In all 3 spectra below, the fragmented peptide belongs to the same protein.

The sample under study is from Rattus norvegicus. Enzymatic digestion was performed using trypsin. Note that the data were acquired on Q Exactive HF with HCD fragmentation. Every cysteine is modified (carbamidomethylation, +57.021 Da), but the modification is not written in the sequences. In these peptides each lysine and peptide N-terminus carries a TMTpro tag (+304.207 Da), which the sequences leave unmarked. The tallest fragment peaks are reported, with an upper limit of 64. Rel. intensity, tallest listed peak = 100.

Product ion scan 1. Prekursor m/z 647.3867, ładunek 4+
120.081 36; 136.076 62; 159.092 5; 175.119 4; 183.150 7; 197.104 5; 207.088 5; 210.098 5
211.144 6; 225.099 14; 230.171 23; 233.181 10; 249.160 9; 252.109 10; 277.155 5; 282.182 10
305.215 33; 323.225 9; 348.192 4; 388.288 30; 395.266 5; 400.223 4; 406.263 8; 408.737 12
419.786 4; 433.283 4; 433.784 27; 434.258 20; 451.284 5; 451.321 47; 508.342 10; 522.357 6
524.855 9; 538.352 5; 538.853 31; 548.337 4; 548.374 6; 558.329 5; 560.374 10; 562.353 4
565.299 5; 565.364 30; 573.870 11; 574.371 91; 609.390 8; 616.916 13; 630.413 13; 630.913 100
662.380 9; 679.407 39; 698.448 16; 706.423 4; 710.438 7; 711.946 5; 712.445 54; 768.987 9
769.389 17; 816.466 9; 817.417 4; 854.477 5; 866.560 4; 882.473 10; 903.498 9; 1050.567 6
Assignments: b6++ at 630.913 | b5++ at 574.371 | immonium Y at 136.076 | b7++ at 712.445 | y1 at 451.321 | y3 at 679.407 | immonium F at 120.081 | whole tag at 305.215 | b4++ at 538.853 | y2 at 565.364 | b2++ at 433.784 | b1 at 434.258 | int SH at 225.099 | y4++ at 408.737 | int PLA at 282.182 | int HN at 252.109 | b8++ at 768.987 | y3-NH3 at 662.380 | y5 at 903.498 | y4 at 816.466 | int LY-CO at 249.160 | a1 at 406.263 | int PL-CO at 183.150 | y6 at 1050.567 | int PL at 211.144 | int LY at 277.155 | int SH-CO at 197.104 | int PLALY at 558.329 | int SH-H2O at 207.088 | int PLAL at 395.266 | int ALY at 348.192 | y2-NH3 at 548.337 | y4-NH3++ at 400.223 | b2 at 866.560
Likeliest peptide: EKPLALYIFSHNNK (99%)

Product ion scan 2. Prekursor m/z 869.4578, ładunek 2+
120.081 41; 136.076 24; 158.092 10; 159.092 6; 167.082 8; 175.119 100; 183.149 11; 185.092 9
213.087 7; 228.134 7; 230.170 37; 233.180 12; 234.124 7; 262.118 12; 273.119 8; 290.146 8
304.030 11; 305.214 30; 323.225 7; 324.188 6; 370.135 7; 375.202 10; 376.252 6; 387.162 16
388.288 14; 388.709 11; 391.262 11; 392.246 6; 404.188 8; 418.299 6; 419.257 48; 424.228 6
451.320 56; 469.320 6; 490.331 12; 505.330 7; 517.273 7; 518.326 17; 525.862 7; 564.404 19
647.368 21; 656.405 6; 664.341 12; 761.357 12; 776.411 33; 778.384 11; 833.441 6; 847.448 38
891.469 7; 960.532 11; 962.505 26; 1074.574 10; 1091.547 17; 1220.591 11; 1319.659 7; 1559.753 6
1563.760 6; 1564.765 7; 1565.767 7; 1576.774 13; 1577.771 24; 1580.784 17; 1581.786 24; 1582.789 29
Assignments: y1 at 175.119 | b1 at 419.257 | immonium F at 120.081 | b5 at 847.448 | b4 at 776.411 | whole tag at 305.214 | y8 at 962.505 | b3 at 647.368 | b2 at 518.326 | y9 at 1091.547 | y3-NH3 at 387.162 | int NF at 262.118 | y6-NH3 at 761.357 | a2 at 490.331 | y5 at 664.341 | a1 at 391.262 | y10 at 1220.591 | y6 at 778.384 | b6 at 960.532 | b7 at 1074.574 | y1-NH3 at 158.092 | int INF at 375.202 | y2-NH3 at 273.119 | y2 at 290.146 | y3 at 404.188 | int NF-CO at 234.124 | y4 at 517.273 | y7 at 891.469 | int IN at 228.134 | y11 at 1319.659
Likeliest peptide: NVEEAINFINDR (99%)

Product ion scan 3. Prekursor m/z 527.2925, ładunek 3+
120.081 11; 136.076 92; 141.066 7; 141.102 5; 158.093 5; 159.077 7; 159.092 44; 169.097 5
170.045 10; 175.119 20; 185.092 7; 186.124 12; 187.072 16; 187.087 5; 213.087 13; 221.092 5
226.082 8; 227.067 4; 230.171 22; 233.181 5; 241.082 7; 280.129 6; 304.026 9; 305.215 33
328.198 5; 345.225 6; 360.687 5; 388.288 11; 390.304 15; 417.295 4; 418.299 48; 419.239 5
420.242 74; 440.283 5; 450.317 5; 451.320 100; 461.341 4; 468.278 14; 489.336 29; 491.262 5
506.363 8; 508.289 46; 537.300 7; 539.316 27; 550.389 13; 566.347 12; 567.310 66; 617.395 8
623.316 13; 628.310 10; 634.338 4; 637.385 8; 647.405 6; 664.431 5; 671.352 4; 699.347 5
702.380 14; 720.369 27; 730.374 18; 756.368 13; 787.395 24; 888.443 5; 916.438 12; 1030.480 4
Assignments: y1 at 451.320 | immonium Y at 136.076 | b1 at 420.242 | b2 at 567.310 | whole tag at 305.215 | a2 at 539.316 | b4 at 787.395 | b3 at 730.374 | int GE at 187.072 | a3 at 702.380 | y2 at 550.389 | b5 at 916.438 | immonium F at 120.081 | int GE-CO at 159.077 | y3-NH3 at 647.405 | int YG at 221.092 | y3 at 664.431 | a5 at 888.443 | b6 at 1030.480
Likeliest peptide: DFYGENVK (99%)

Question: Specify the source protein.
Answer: Aldehyde dehydrogenase family 3 member A2 (Aldh3a2, P30839).

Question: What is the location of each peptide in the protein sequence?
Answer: DFYGENVK (267-274), NVEEAINFINDR (344-355), EKPLALYIFSHNNK (356-369).

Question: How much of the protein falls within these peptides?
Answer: 34 of 484 residues (7%).